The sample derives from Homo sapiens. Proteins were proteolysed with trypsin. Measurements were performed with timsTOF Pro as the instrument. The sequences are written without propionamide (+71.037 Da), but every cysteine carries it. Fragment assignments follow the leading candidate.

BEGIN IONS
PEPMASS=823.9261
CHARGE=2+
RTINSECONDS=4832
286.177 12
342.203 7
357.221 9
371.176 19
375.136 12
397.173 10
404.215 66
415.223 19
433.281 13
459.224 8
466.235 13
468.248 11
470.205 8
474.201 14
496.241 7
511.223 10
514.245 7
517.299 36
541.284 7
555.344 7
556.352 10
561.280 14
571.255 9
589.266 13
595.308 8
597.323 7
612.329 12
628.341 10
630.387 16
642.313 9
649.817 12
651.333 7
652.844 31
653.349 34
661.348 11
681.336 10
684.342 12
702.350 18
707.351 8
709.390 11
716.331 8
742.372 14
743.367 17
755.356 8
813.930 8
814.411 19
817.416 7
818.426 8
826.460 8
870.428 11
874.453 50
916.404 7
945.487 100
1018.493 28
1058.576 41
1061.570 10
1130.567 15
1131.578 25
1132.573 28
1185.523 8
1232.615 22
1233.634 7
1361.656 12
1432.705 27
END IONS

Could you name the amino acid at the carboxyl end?
Lysine, i.e. K.

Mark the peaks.
b3 (286.177), int(LIN[+0.9840]) (342.203), int(AEC) (375.136), y4 (404.215), b4 (415.223), int(CLAD) (474.201), y5 (517.299), b5-H2O (571.255), b5 (589.266), y6 (630.387), y12++ (681.336), b6-H2O (684.342), b6 (702.350), y8 (874.453), y9 (945.487), y10 (1058.576), y11 (1232.615), y12 (1361.656), y13 (1432.705)

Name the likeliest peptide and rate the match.
TIAECLADELIN[+0.9840]AAK (prob. 90%)

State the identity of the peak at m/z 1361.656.
The peak at m/z 1361.656 is y12: the last 12 residues (ECLADELINAAK), charge 1+.